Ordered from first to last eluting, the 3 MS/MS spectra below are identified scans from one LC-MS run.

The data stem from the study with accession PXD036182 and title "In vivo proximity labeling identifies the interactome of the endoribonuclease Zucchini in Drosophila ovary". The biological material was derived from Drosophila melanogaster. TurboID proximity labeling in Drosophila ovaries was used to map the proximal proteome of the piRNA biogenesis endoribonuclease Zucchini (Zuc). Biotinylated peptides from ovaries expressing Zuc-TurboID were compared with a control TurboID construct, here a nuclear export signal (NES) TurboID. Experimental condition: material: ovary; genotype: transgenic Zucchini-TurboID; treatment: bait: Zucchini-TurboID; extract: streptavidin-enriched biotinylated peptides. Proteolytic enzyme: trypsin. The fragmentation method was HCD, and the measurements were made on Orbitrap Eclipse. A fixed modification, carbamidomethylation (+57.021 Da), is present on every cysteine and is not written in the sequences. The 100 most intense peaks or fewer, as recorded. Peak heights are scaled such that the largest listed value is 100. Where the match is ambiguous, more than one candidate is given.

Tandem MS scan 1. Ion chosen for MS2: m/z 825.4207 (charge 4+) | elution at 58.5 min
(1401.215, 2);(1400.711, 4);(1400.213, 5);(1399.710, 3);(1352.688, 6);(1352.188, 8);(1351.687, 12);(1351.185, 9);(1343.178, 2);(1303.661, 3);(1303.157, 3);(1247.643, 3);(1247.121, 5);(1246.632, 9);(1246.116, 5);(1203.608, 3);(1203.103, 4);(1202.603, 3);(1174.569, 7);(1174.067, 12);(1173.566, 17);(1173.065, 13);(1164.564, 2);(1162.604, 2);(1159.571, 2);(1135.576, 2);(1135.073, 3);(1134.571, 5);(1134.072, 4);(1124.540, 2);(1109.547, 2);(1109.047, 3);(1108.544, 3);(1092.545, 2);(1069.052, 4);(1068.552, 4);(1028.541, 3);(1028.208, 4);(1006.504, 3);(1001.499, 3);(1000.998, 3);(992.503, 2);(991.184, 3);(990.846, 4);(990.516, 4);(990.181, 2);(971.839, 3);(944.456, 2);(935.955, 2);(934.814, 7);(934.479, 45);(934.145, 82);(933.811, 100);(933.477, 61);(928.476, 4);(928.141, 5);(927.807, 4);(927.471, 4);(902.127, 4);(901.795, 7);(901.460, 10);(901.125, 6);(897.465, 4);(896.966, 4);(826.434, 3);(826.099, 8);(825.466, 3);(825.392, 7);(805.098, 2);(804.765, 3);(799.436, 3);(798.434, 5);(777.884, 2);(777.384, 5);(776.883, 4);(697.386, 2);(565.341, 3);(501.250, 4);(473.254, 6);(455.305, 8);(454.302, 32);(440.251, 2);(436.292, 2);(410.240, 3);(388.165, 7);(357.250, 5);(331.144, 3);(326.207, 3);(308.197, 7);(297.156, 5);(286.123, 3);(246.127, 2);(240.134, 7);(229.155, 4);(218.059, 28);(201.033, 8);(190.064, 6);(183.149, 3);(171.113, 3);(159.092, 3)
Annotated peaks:
mz,ion
357.25,y3
454.30,y4
697.39,y6
798.43,y7
896.97,y15++
1068.55,y18++
1134.07,y19++
1202.60,y20++
1246.12,y21++
1351.19,y23++
901.13,y23+++
1399.71,y24++
933.48,y24+++
990.18,y26+++
218.06,b2
331.14,b3
388.17,b4
501.25,b5
436.29,y4-H2O
190.06,a2
473.25,a5
171.11,int IG
308.20,int LPP
455.31,y4 M+1
799.44,y7 M+1
897.47,y15++ M+1
901.46,y23+++ M+1
901.80,y23+++ M+2
902.13,y23+++ M+3
933.81,y24+++ M+1
934.15,y24+++ M+2
934.48,y24+++ M+3
990.52,y26+++ M+1
990.85,y26+++ M+2
991.18,y26+++ M+3
1069.05,y18++ M+1
1134.57,y19++ M+1
1135.07,y19++ M+2
1135.58,y19++ M+3
1203.10,y20++ M+1
1203.61,y20++ M+2
1351.69,y23++ M+1
1352.19,y23++ M+2
1352.69,y23++ M+3
1400.21,y24++ M+1
1400.71,y24++ M+2
1401.22,y24++ M+3
Suggested sequence: GCIGLPPISHMTLEQRFDFSTITNEPPLK 0.99
Chemical formula: C147H232N38O44S2; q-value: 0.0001; Measured neutral mass: 3297.654 Da

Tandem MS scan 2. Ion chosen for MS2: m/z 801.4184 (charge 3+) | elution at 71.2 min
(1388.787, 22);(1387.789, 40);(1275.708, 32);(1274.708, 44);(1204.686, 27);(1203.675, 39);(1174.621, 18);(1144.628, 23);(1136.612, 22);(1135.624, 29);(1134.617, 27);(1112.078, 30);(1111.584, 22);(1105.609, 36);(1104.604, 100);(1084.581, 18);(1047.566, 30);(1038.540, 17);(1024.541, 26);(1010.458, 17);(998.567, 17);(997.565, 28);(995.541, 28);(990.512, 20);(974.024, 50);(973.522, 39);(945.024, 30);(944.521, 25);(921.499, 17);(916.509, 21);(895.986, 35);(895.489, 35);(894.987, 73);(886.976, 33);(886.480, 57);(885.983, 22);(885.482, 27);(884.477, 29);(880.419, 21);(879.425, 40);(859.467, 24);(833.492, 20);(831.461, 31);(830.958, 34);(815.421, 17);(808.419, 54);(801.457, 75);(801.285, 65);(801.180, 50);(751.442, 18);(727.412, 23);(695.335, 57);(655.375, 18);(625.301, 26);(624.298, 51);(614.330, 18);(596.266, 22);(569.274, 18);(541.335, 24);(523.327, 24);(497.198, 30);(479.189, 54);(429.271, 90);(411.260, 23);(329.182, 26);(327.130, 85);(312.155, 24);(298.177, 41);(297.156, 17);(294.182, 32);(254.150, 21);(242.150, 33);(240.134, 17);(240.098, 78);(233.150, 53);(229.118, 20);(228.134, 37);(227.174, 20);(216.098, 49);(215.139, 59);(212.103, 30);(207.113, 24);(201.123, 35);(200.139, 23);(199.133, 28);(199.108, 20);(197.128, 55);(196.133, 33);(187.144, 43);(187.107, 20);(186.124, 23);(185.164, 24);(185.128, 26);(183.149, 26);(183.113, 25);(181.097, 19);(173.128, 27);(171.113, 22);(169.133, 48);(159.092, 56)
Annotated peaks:
mz,ion
833.49,y7
1104.60,y10
1203.68,y11
1274.71,y12
1387.79,y13
830.96,y15++
894.99,y16++
944.52,y17++
240.10,b2
327.13,b3
886.48,y16-NH3++
497.20,b5-H2O
596.27,b6-H2O
212.10,a2
228.13,int AVG
329.18,int TVQ
831.46,y15++ M+1
886.98,y16-NH3++ M+1
895.49,y16++ M+1
895.99,y16++ M+2
945.02,y17++ M+1
1105.61,y10 M+1
1204.69,y11 M+1
1275.71,y12 M+1
1388.79,y13 M+1
Suggested sequence: [Gln->pyro-Glu]-QQSSTVQCILAVGDVISKQMVK 0.99
Chemical formula: C102H176N28O34S2; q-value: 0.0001; Measured neutral mass: 2401.233 Da

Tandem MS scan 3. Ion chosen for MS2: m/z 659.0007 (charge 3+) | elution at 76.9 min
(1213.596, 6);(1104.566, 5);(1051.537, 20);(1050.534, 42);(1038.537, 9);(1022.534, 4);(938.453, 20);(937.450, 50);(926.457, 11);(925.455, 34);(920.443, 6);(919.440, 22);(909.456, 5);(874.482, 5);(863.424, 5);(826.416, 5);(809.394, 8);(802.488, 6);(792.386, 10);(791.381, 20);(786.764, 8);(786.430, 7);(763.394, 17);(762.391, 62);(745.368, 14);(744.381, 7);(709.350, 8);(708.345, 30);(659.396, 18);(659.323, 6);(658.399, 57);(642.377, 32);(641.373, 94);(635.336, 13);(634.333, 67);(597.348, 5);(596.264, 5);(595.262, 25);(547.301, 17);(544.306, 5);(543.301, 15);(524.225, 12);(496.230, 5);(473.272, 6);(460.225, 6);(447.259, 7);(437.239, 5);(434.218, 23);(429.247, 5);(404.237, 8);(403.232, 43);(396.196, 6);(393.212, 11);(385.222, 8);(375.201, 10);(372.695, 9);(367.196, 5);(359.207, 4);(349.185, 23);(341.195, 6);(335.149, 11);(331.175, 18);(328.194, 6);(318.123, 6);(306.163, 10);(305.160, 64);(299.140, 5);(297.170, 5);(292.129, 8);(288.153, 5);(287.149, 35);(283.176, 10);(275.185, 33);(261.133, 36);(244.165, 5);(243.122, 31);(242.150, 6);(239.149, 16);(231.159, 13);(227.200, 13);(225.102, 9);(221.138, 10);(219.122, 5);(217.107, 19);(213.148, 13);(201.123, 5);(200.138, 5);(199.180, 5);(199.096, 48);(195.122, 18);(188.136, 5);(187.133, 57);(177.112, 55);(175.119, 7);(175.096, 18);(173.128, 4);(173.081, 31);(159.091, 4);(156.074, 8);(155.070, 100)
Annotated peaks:
mz,ion
175.12,y1
335.15,y2
434.22,y3
547.30,y4
634.33,y5
762.39,y6
925.46,y7
1038.54,y8
524.23,b5
595.26,b6
708.35,b7
809.39,b8
937.45,b9
1050.53,b10
1213.60,b11
318.12,y2-NH3
744.38,y6-H2O
745.37,y6-NH3
372.70,y6-H2O++
791.38,b8-H2O
396.20,b8-H2O++
919.44,b9-H2O
460.23,b9-H2O++
496.23,a5
909.46,a9
596.26,b6 M+1
635.34,y5 M+1
709.35,b7 M+1
763.39,y6 M+1
792.39,b8-H2O M+1
920.44,b9-H2O M+1
926.46,y7 M+1
938.45,b9 M+1
1051.54,b10 M+1
Suggested sequence: [Gln->pyro-Glu]-QAGFHALTQLYQSLVCR 0.99
Chemical formula: C88H135N25O25S; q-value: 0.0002; Measured neutral mass: 1973.980 Da